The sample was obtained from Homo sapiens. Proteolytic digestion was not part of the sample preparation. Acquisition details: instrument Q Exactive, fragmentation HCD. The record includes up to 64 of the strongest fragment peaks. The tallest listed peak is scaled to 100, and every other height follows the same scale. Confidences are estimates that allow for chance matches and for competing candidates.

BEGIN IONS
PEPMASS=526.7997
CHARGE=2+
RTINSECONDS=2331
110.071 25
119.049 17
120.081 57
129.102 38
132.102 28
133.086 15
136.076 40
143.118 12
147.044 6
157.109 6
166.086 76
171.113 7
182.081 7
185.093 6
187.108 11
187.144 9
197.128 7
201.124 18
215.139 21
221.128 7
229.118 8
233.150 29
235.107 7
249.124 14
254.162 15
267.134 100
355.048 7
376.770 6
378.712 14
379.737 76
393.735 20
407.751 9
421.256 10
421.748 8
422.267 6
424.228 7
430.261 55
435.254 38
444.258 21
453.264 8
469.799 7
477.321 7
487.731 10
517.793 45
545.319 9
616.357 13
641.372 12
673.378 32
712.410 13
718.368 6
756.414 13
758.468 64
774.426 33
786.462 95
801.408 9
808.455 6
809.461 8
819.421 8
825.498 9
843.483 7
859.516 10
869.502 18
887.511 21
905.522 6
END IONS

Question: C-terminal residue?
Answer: F, that is, phenylalanine.

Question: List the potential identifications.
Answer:
1) RPKYAGLTF	confident

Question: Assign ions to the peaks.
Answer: 120.081 (imm(F)) | 136.076 (imm(Y)) | 143.118 (int(GL-CO)) | 166.086 (y1) | 171.113 (int(GL)) | 187.144 (int(LT-CO)) | 197.128 (int(LT-H2O)) | 215.139 (int(LT)) | 235.107 (int(YA)) | 249.124 (y2-H2O) | 254.162 (b2) | 267.134 (y2) | 393.735 (b7++) | 435.254 (b8-H2O++) | 444.258 (b8++) | 517.793 (precursor-H2O++) | 545.319 (b4) | 616.357 (b5) | 673.378 (b6) | 758.468 (a7) | 786.462 (b7) | 859.516 (a8) | 869.502 (b8-H2O) | 887.511 (b8)